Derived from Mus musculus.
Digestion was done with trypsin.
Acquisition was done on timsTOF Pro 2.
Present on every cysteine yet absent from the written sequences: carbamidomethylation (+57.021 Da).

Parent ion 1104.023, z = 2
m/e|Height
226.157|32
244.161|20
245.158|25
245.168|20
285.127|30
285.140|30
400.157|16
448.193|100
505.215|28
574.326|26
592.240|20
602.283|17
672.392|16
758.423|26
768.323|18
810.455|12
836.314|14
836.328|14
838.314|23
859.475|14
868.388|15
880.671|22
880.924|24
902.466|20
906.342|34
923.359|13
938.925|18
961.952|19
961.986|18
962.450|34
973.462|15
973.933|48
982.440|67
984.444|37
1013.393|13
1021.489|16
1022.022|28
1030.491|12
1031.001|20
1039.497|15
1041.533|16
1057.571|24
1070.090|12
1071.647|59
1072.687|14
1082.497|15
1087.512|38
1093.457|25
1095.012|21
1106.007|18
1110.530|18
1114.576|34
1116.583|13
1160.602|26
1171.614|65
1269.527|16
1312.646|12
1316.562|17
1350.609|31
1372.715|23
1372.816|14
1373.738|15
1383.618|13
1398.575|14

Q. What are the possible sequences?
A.
- FHYGSEDSLGGFTHVEISPK	0.99

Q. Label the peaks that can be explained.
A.
b2 285.140
b3 448.193
b4 505.215
b5 592.240
y6 672.392
b14++ 768.323
b7 836.314
b8 923.359
b17++ 938.925
y18++ 961.952
y18++ M+1 962.450
b18++ 982.440
y19-H2O++ 1021.489
y19++ 1030.491
y19++ M+1 1031.001
y9 1057.571
b10 1093.457
parent-H2O++ 1095.012
y10 1114.576
y11 1171.614
b13 1398.575

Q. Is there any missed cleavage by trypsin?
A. It has none.

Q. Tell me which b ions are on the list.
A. b2, b3, b4, b5, b7, b8, b10, b13, b14, b17 and b18.

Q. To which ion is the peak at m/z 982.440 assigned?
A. What appears at m/z 982.440 is b18++, namely the first 18 residues (FHYGSEDSLGGFTHVEIS), charge 2+.

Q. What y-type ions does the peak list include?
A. y6, y9, y10, y11, y18 and y19.